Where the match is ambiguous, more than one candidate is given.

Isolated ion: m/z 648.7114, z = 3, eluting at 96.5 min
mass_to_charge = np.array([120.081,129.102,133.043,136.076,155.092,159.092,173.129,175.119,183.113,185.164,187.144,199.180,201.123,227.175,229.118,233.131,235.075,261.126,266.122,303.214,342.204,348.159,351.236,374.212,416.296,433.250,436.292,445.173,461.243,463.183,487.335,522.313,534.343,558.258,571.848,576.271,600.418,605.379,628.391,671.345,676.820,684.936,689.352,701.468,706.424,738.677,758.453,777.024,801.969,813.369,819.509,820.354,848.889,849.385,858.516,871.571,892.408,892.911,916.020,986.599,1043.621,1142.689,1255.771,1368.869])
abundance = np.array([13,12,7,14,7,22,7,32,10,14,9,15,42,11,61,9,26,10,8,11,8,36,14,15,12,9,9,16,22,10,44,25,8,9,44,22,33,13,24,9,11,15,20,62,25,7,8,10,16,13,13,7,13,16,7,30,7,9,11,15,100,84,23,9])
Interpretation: IDLSM[Oxidation]LIVGDGLTIAIKR
Confidence: 0.99
Formula: C86H154N22O26S | Theoretical neutral mass: 1943.1125 Da | Error: -0.1 ppm | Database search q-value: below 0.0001 | Protein match: Catechol-O-methyltransferase domain containing 1 (comtd1, A0A8C4GUG2) | Protein positions: 228-245 | Neutral mass: 1943.112 Da | Order not shown by the fragments: G11-L12
Identified fragments:
175.119: y1
303.214: y2
416.296: y3
487.335: y4
600.418: y5
701.468: y6
351.236: y6 2+
871.571: y8
436.292: y8 2+
986.599: y9
1043.621: y10
522.313: y10 2+
1142.689: y11
571.848: y11 2+
1255.771: y12
628.391: y12 2+
1368.869: y13
684.936: y13 2+
758.453: y14 2+
801.969: y15 2+
858.516: y16 2+
916.020: y17 2+
229.118: b2
342.204: b3
576.271: b5
689.352: b6
558.258: b5-H2O
671.345: b6-H2O
201.123: a2
199.180: internal LI-CO
227.175: internal LI
233.131: internal M[Oxidation]L-CO
235.075: internal SM[Oxidation]
261.126: internal M[Oxidation]L
348.159: internal LSM[Oxidation]
374.212: internal M[Oxidation]LI
461.243: internal LSM[Oxidation]L
463.183: internal DLSM[Oxidation]

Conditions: Sample: Dicentrarchus labrax. Experimental condition: material: blood serum. Protease: trypsin. The mass spectrometer used for acquisition was Orbitrap Exploris 480.